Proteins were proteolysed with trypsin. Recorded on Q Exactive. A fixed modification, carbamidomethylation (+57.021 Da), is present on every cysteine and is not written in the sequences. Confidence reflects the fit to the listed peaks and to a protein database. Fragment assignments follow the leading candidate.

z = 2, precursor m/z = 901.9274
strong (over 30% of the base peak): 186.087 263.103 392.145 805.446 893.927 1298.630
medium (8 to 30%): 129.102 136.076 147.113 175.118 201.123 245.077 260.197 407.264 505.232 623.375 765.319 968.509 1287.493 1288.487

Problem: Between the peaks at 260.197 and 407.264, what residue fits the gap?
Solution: Gap of 147.067 observed, consistent with residue mass 147.068 for phenylalanine (F).

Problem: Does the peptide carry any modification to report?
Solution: The answer is no.

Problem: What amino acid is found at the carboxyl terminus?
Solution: K, that is, lysine.

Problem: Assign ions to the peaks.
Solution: {"b2+": 263.103, "y7+": 805.446, "b3+": 392.145, "y11+": 1298.630, "y2+": 260.197, "y1+": 147.113, "internal DE": 245.077, "y8+": 968.509, "b4+": 505.232, "y3+": 407.264, "Imm-Y": 136.076, "internal LS": 201.123, "y1-H2O+": 129.102}

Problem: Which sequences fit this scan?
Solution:
- FDELSDQYPDSVFIK - 99%

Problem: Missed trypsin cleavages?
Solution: None.

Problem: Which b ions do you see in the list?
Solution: b2, b3 and b4.

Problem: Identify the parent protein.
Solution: Thioredoxin f (Trx-f, B8BVB7, Thalassiosira pseudonana), residues 78 to 92.